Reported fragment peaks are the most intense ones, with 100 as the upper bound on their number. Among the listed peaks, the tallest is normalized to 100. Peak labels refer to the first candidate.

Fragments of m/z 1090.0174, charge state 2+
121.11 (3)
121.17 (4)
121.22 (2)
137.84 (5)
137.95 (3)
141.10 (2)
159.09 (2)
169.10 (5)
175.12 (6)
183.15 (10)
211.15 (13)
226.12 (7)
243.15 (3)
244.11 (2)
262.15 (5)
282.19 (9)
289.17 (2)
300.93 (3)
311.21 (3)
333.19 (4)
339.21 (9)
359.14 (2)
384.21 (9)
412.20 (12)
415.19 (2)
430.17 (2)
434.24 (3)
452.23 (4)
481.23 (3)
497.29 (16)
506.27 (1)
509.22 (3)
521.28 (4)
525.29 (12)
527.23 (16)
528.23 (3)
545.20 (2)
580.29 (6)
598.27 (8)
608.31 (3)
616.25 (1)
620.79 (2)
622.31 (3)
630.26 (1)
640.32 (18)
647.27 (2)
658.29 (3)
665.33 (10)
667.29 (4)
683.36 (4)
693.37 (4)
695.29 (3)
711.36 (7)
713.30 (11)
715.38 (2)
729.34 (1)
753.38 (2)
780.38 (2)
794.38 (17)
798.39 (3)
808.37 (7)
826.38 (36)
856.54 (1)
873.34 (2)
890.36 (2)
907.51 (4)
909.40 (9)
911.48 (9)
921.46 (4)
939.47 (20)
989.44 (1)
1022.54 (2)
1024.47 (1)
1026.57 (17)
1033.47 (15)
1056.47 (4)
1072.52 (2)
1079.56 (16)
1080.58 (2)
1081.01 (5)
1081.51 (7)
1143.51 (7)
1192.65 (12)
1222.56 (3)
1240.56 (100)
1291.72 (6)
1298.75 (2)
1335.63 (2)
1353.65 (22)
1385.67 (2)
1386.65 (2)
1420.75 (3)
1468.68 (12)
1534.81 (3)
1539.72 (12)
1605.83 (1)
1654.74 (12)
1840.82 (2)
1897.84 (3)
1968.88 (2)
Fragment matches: 175.12 is y1 | 262.15 is y2 | 333.19 is y3 | 434.24 is y4 | 521.28 is y5 | 608.31 is y6 | 665.33 is y7 | 794.38 is y8 | 909.40 is y9 | 1056.47 is y10 | 1143.51 is y11 | 1240.56 is y12 | 620.79 is y12^2 | 1353.65 is y13 | 1468.68 is y14 | 1539.72 is y15 | 1654.74 is y16 | 1840.82 is y17 | 1897.84 is y18 | 1968.88 is y19 | 1033.47 is y20^2 | 211.15 is b2 | 282.19 is b3 | 339.21 is b4 | 525.29 is b5 | 640.32 is b6 | 711.36 is b7 | 826.38 is b8 | 939.47 is b9 | 1385.67 is b13 | 1222.56 is y12-H2O | 1335.63 is y13-H2O | 1024.47 is y20-H2O^2 | 622.31 is b6-H2O | 808.37 is b8-H2O | 921.46 is b9-H2O | 183.15 is a2 | 311.21 is a4 | 497.29 is a5 | 683.36 is a7 | 798.39 is a8 | 911.48 is a9 | 1081.01 is parent-H2O^2 | 141.10 is PA-CO internal | 169.10 is PA internal | 226.12 is PAG internal | 244.11 is GW internal | 359.14 is GWD internal | 412.20 is PAGW internal | 415.19 is DADL internal | 527.23 is PAGWD internal | 598.27 is PAGWDA internal | 159.09 is immonium W | 1081.51 is parent-H2O^2 M+1
Leading candidate: LPAGWDADLPSFDEGSSTASR (0.99)
Calculated mass: 2177.9865 Da | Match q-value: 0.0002 | Order not shown by the fragments: none

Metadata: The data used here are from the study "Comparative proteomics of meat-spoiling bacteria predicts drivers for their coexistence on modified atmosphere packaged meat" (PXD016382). Digestion of the proteins employed trypsin. Spectra were recorded on Q Exactive HF-X using HCD fragmentation.